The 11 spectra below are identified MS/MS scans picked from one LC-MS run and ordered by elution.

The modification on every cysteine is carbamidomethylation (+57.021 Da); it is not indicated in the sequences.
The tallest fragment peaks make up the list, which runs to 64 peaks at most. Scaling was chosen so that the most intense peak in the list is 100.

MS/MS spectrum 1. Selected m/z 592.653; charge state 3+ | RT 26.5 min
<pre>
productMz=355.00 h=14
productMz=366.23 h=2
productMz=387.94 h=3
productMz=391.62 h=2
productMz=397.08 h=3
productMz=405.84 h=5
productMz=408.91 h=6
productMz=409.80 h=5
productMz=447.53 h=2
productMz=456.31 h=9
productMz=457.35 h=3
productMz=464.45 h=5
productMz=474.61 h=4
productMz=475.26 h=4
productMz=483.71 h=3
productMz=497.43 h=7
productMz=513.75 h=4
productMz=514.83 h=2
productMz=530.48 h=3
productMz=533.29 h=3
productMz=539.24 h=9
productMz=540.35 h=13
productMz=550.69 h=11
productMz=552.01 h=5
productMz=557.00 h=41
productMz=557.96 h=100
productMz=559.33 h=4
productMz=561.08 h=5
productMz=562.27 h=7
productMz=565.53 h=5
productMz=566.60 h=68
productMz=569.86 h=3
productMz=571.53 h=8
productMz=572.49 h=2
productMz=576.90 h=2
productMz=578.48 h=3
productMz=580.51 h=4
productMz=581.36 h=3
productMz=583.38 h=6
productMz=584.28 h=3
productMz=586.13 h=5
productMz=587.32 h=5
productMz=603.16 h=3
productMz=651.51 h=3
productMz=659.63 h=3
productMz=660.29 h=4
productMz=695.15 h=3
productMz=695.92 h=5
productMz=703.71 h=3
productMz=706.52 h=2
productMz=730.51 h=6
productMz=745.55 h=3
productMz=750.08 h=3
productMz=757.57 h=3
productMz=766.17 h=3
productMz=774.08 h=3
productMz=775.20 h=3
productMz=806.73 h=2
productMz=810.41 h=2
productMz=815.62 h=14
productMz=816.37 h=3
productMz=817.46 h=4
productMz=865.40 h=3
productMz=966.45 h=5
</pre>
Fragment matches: y8 = 865.40, y9 = 966.45, b8 = 810.41, b9²⁺ = 456.31, b16²⁺ = 815.62
Candidate: GRVQGVNVTDFQSAAVK, 99%
Theoretical neutral mass: 1774.9326 Da; Species: Eubacterium limosum; Precursor neutral mass: 1774.937 Da

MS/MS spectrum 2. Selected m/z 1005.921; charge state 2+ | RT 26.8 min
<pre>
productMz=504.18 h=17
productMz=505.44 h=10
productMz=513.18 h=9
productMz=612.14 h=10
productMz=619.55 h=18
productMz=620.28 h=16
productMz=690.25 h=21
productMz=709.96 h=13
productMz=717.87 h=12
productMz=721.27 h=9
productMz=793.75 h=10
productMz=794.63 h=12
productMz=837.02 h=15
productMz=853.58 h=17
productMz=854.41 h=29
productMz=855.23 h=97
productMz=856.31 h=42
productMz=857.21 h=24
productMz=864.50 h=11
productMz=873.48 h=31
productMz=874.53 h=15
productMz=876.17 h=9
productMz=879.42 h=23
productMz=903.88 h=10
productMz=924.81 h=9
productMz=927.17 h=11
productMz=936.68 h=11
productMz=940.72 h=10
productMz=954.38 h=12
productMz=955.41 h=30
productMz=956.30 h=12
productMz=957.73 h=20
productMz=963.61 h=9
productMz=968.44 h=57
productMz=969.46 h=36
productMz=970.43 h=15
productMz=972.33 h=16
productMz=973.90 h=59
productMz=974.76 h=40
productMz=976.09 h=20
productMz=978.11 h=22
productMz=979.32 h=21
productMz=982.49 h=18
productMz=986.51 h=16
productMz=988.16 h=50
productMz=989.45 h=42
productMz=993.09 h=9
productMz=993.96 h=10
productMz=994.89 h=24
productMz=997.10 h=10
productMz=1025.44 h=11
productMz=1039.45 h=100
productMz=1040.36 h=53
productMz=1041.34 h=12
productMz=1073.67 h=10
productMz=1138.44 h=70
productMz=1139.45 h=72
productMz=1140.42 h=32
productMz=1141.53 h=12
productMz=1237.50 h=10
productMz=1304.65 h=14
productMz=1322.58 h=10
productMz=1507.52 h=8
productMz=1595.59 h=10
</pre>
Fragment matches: y4 = 504.18, y6 = 690.25, y7 = 853.58, y8 = 968.44, y9 = 1039.45, y10 = 1138.44, y11 = 1237.50, y14 = 1595.59, b8 = 873.48, b9 = 972.33, b14 = 1507.52, b5-H2O = 513.18, b9-H2O = 954.38, b9-NH3 = 955.41, b10-H2O = 1025.44, y11²⁺ or y5 = 619.55, b8-H2O or y15²⁺ = 855.23, parent-H2O²⁺ = 997.10, b8 iso1 = 874.53, b9-NH3 iso1 = 956.30, y8 iso1 = 969.46, y9 iso1 = 1040.36
Candidate: EGDNDENVVADYADQNSR, 99%
Theoretical neutral mass: 2009.8199 Da; Species: Eubacterium limosum; Precursor neutral mass: 2009.827 Da

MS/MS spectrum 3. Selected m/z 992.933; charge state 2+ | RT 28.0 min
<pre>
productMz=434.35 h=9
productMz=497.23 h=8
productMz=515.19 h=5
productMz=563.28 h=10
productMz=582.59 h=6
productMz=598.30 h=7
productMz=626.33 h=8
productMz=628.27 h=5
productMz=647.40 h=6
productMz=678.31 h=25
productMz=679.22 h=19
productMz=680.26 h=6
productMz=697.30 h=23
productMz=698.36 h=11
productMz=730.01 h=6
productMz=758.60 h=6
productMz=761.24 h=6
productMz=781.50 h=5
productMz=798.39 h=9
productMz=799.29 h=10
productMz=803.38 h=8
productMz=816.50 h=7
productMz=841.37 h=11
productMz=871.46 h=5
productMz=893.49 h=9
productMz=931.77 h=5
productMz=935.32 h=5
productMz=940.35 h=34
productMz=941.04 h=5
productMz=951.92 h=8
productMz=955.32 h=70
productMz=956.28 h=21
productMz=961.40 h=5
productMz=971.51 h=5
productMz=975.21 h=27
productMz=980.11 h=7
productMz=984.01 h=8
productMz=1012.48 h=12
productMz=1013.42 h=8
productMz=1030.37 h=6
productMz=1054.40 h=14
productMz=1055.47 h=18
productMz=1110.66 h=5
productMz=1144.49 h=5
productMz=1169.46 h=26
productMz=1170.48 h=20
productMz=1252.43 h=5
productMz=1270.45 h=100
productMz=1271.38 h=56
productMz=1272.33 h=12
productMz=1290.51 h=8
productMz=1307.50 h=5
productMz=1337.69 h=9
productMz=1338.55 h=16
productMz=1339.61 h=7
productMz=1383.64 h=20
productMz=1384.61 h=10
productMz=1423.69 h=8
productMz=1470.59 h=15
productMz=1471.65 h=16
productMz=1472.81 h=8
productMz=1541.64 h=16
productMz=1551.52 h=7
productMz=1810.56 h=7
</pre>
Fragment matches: y3 = 434.35, y4 = 563.28, y5 = 678.31, y6 = 841.37, y7 = 955.32, y8 = 1054.40, y9 = 1169.46, y10 = 1270.45, y11 = 1383.64, y12 = 1470.59, y13 = 1541.64, y15²⁺ = 871.46, b5 = 515.19, b8 = 816.50, b10 = 1030.37, b11 = 1144.49, b12 = 1307.50, b14 = 1551.52, b16 = 1810.56, y10-H2O = 1252.43, b5-H2O = 497.23, b7-H2O = 697.30, b8-H2O = 798.39, b8-NH3 = 799.29, b10-H2O = 1012.48, b12-NH3 = 1290.51, parent-H2O²⁺ = 984.01, y7 iso1 = 956.28, y9 iso1 = 1170.48, y10 iso1 = 1271.38, y11 iso1 = 1384.61, y12 iso1 = 1471.65
Candidate: ENAEASITDVNYDECVR, 99%
Theoretical neutral mass: 1983.8480 Da; Precursor neutral mass: 1983.851 Da

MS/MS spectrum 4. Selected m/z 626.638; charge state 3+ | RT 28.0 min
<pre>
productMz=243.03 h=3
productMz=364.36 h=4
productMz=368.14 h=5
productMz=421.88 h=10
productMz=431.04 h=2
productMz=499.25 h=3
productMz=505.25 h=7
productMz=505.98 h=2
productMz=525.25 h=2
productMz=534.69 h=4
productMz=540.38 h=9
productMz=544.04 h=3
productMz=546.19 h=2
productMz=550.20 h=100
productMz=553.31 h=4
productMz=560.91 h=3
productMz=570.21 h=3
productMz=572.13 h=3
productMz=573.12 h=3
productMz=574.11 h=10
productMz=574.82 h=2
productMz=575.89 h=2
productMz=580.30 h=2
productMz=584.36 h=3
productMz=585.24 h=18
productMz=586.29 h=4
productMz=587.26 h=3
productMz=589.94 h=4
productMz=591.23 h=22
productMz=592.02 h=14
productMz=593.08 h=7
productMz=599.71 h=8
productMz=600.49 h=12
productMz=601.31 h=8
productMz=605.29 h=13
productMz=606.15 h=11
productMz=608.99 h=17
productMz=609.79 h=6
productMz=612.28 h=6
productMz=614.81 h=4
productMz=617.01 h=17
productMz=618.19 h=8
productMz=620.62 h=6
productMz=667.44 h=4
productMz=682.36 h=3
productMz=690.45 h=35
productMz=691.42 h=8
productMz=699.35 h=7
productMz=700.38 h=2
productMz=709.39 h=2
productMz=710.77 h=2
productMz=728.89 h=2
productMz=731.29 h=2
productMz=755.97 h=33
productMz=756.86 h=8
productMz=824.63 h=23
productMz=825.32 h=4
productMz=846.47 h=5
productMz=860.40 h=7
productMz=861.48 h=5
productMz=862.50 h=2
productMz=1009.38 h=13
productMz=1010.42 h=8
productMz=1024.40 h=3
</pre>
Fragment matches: y7²⁺ = 421.88, y10²⁺ = 617.01, y11²⁺ = 690.45, y12²⁺ = 755.97, y13²⁺ = 824.63, y13³⁺ = 550.20, b3 = 368.14, b4 = 499.25, b11²⁺ = 710.77, y5-H2O = 553.31
Candidate: TEHMFFNEDRIPSVR, 99%
Theoretical neutral mass: 1876.8890 Da; Precursor neutral mass: 1876.892 Da

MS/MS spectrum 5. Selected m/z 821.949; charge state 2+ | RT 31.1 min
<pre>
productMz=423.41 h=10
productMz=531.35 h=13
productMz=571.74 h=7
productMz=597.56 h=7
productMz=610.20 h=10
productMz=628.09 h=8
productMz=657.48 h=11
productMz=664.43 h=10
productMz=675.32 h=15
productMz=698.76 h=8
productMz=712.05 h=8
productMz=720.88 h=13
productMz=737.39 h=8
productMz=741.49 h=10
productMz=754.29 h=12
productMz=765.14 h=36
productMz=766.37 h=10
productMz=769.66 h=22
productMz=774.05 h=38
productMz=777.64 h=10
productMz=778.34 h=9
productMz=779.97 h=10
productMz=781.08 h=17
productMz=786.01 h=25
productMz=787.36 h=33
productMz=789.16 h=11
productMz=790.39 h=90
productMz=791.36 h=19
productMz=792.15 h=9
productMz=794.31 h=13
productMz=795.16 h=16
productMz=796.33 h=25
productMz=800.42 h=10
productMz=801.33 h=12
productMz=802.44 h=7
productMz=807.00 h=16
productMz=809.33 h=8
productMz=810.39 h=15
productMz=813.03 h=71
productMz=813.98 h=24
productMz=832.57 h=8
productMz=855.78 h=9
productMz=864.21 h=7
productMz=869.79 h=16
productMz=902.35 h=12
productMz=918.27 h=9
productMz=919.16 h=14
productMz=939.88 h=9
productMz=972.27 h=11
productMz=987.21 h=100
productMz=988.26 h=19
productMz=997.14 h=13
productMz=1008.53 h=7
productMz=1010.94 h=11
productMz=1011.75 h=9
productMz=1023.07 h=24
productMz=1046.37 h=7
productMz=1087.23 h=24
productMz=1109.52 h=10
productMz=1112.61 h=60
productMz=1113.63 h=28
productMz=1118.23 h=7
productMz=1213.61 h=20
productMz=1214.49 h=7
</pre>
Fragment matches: y8 = 774.05, y9 = 902.35, y11 = 1112.61, y12 = 1213.61, y13²⁺ = 664.43, y14²⁺ = 720.88, b5 = 531.35, b6 = 628.09, b7 = 741.49, b6-H2O = 610.20, parent-H2O²⁺ = 813.03, y11 iso1 = 1113.63, y12 iso1 = 1214.49
Candidate: MALNTPIQGSAADIIK, 90%
Theoretical neutral mass: 1641.8760 Da; Species: Eubacterium limosum; Precursor neutral mass: 1641.883 Da

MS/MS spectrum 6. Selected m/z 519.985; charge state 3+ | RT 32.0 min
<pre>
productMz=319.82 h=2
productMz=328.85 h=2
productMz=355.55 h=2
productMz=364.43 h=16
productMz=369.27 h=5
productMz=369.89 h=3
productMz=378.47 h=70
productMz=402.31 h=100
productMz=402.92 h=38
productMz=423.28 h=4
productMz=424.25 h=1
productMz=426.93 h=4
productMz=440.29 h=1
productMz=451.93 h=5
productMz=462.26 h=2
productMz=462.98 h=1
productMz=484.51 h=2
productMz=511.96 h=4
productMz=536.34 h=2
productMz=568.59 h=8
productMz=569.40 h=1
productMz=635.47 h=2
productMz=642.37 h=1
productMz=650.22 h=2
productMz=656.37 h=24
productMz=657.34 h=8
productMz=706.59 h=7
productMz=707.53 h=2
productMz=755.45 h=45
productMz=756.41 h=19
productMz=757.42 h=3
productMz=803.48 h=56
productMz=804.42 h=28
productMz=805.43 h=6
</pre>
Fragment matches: y4 = 536.34, y5 = 635.47, y7 = 803.48, y7²⁺ = 402.31, y8²⁺ = 451.93, b4 = 440.29, b6 = 656.37, b6²⁺ = 328.85, b7 = 755.45, b7²⁺ = 378.47, b8²⁺ = 426.93, b9²⁺ = 462.26, b10²⁺ = 511.96, b11²⁺ = 568.59, b7-H2O²⁺ = 369.27, b6 iso1 = 657.34, b7 iso1 = 756.41, y7 iso1 = 804.42
Candidate: RLGISEVPAVLYIK, 99%
Theoretical neutral mass: 1556.9290 Da; Precursor neutral mass: 1556.933 Da

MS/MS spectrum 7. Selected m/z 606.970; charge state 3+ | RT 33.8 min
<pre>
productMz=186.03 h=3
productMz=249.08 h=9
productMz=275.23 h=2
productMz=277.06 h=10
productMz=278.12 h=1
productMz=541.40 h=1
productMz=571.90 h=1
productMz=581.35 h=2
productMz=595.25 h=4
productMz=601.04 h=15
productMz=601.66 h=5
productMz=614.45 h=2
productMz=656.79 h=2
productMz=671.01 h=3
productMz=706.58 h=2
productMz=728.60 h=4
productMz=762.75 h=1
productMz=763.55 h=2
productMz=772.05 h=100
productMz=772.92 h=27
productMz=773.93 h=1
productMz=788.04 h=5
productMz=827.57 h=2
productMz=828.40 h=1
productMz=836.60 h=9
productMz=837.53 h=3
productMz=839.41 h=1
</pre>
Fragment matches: y12²⁺ = 671.01, y13²⁺ = 728.60, y14²⁺ = 772.05, y15²⁺ = 836.60, b2 = 277.06, y15-H2O²⁺ = 827.57, a2 = 249.08, parent-H2O³⁺ = 601.04
Candidate: FESDLFGLAFSTNDKK, 90%
Theoretical neutral mass: 1817.8836 Da; Precursor neutral mass: 1817.888 Da

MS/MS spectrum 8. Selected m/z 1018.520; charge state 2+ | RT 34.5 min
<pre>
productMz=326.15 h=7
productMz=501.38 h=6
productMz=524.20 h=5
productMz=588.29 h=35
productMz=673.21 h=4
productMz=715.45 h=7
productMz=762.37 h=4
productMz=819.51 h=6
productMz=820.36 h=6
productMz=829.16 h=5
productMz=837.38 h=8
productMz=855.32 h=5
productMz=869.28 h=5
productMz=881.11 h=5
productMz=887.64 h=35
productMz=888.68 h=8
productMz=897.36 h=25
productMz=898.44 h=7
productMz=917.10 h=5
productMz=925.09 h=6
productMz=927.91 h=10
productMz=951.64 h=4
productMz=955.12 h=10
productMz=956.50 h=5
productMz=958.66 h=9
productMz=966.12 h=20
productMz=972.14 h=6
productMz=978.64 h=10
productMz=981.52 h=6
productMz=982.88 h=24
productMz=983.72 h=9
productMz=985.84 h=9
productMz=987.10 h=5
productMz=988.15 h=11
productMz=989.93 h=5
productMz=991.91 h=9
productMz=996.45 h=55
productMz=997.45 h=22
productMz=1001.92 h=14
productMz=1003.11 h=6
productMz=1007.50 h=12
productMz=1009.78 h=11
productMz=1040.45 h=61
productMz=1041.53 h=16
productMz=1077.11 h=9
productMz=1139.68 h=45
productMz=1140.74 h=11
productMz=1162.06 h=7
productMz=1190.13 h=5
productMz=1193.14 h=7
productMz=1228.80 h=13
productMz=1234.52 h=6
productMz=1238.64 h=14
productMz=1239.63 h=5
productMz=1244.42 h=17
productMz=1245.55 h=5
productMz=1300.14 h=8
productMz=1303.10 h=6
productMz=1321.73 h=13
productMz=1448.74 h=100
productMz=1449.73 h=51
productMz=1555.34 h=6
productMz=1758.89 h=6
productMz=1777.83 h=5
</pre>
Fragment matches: y6 = 715.45, y9 = 1040.45, y10 = 1139.68, y11 = 1238.64, y13 = 1448.74, y16²⁺ = 887.64, b5 = 588.29, b8 = 897.36, b9 = 996.45, b12 = 1321.73, b16-H2O = 1758.89, a8 = 869.28, parent-H2O²⁺ = 1009.78, b8 iso1 = 898.44, b9 iso1 = 997.45, y9 iso1 = 1041.53, y10 iso1 = 1140.74, y11 iso1 = 1239.63, y13 iso1 = 1449.73
Candidate: M(+15.99)DPEVPLVVPEVNPEDLK, 90%
Theoretical neutral mass: 2035.0184 Da; Species: Eubacterium limosum; Precursor neutral mass: 2035.025 Da

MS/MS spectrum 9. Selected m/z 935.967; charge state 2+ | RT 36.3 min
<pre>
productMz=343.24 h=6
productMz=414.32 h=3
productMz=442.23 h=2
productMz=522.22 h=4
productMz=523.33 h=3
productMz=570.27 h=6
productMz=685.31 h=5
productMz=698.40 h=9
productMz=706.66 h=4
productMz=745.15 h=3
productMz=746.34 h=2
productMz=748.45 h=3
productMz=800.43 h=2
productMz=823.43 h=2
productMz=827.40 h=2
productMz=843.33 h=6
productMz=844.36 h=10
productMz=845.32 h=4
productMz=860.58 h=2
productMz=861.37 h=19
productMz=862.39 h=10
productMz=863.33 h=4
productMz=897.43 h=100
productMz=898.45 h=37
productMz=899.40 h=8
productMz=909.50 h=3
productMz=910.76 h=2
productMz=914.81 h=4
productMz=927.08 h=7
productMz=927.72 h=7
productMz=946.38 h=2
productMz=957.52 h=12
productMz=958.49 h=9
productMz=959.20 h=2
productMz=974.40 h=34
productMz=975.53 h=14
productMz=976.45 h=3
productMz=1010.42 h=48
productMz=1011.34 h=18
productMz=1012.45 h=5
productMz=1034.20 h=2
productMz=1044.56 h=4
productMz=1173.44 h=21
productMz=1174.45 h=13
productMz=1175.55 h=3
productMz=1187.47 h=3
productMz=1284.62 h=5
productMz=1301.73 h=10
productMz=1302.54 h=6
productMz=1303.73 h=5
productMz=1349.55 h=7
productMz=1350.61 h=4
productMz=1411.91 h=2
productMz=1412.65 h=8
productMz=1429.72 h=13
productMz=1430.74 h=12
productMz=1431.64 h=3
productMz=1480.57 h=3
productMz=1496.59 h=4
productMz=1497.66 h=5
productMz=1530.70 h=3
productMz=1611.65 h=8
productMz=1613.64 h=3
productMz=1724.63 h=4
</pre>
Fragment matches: y4 = 522.22, y5 = 685.31, y6 = 800.43, y7 = 897.43, y8 = 1010.42, y9 = 1173.44, y10 = 1301.73, y11 = 1429.72, b3 = 343.24, b4 = 442.23, b5 = 570.27, b6 = 698.40, b7 = 861.37, b8 = 974.40, b11 = 1349.55, b12 = 1496.59, b13 = 1611.65, b14 = 1724.63, y10-NH3 = 1284.62, y11-NH3 = 1412.65, b7-H2O = 843.33, b7-NH3 = 844.36, b8-NH3 = 957.52, a4 = 414.32, a8 = 946.38, parent-H2O²⁺ = 927.08, b7-NH3 iso1 = 845.32, b7 iso1 = 862.39, y7 iso1 = 898.45, b8-NH3 iso1 = 958.49, b8 iso1 = 975.53, y8 iso1 = 1011.34, y9 iso1 = 1174.45, y10 iso1 = 1302.54, b11 iso1 = 1350.61, y11 iso1 = 1430.74
Candidate: INDVQQYLPDYFDIK, 99%
Theoretical neutral mass: 1869.9149 Da; Species: Eubacterium limosum; Precursor neutral mass: 1869.919 Da

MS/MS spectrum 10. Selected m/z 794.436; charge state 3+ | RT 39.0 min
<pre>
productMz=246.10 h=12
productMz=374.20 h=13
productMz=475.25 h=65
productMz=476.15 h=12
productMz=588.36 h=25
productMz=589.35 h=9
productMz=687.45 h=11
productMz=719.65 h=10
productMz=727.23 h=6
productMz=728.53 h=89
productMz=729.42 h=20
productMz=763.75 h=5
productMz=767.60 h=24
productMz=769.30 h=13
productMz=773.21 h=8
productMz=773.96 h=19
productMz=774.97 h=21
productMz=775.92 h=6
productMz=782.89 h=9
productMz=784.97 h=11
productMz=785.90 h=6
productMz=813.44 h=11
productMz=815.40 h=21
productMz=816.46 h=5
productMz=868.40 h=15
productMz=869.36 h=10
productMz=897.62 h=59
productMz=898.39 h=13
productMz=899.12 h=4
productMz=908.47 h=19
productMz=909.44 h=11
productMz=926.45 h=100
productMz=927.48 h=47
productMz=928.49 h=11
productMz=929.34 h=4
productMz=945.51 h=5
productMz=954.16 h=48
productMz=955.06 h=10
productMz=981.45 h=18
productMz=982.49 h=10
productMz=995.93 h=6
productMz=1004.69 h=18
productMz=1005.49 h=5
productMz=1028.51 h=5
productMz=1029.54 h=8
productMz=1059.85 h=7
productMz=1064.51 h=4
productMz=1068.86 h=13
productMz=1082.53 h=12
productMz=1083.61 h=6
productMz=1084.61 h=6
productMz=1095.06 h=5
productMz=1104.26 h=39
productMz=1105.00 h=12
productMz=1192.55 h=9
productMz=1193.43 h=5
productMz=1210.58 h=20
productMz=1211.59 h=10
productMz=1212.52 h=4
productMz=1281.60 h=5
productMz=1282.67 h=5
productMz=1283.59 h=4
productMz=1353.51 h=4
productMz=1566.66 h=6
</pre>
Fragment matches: y2 = 246.10, y3 = 374.20, y4 = 475.25, y5 = 588.36, y6 = 687.45, y7 = 815.40, y8 = 928.49, y9 = 1029.54, y13²⁺ = 728.53, y14²⁺ = 784.97, y16²⁺ = 899.12, b7 = 813.44, b8 = 926.45, b13²⁺ = 727.23, b16²⁺ = 897.62, b17²⁺ = 954.16, b18²⁺ = 1004.69, b19²⁺ = 1068.86, b20²⁺ = 1104.26, b8-H2O = 908.47, b14-H2O²⁺ = 774.97, b20-H2O²⁺ = 1095.06, y4 iso1 = 476.15, y5 iso1 = 589.35, y7 iso1 = 816.46, b8 iso1 = 927.48, y8 iso1 = 929.34
Candidate: TLIEQDLIPDDVTIQVLTQAR, 99%
Theoretical neutral mass: 2380.2850 Da; Precursor neutral mass: 2380.286 Da

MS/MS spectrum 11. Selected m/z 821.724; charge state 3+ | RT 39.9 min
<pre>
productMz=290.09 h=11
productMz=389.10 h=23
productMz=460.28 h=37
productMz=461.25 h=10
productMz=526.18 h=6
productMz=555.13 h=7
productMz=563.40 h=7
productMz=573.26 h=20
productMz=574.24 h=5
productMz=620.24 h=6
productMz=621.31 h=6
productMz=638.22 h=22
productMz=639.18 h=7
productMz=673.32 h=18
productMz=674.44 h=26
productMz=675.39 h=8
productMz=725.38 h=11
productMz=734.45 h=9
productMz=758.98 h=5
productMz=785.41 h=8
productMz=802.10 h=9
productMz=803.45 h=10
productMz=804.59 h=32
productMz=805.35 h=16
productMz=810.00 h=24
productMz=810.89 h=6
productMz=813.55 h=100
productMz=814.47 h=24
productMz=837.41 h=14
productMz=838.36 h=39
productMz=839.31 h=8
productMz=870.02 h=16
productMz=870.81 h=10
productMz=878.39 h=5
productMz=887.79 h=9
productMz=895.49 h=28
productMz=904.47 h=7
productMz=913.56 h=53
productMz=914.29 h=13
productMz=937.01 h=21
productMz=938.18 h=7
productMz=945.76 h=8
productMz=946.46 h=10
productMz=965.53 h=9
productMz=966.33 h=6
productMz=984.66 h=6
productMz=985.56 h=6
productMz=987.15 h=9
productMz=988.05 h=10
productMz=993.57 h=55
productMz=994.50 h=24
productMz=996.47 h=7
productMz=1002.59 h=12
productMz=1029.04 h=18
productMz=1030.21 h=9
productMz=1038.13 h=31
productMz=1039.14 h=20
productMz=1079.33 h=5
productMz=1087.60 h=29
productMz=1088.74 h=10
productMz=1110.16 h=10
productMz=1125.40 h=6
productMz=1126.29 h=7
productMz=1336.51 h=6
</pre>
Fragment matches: y2 = 290.09, y3 = 389.10, y4 = 460.28, y5 = 573.26, y6 = 674.44, y7 = 837.41, y8 = 965.53, y9 = 1125.40, y9²⁺ = 563.40, y12²⁺ = 734.45, y14²⁺ = 813.55, y15²⁺ = 870.02, y16²⁺ = 913.56, y17²⁺ = 987.15, b5 = 638.22, b7 = 838.36, b9 = 996.47, b17²⁺ = 1002.59, b18²⁺ = 1038.13, b19²⁺ = 1087.60, y11-NH3 = 1336.51, y16-H2O²⁺ = 904.47, b16-H2O²⁺ = 937.01, b17-H2O²⁺ = 993.57, b18-H2O²⁺ = 1029.04, b6 or y12-H2O²⁺ = 725.38, y14-H2O²⁺ or b14-H2O²⁺ = 804.59, b15²⁺ or b8 = 895.49, y4 iso1 = 461.25, y5 iso1 = 574.24, b5 iso1 = 639.18, y6 iso1 = 675.39, b7 iso1 = 839.31
Candidate: EVDFFSIGTNDLCQYTLAVDR, 99%
Theoretical neutral mass: 2462.1424 Da; Precursor neutral mass: 2462.150 Da

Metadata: The sample under study is from Eubacterium limosum. Conditions of this sample: strain: ATCC 8486; genome: CP019962.1; material: cells; treatment: gamma-butyrobetaine as growth substrate; dose: 50 mM; medium: defined anaerobic low salt medium. Digest: trypsin. The peptides were measured on Orbitrap Fusion. The fragment scans are low resolution (about ±0.5 m/z).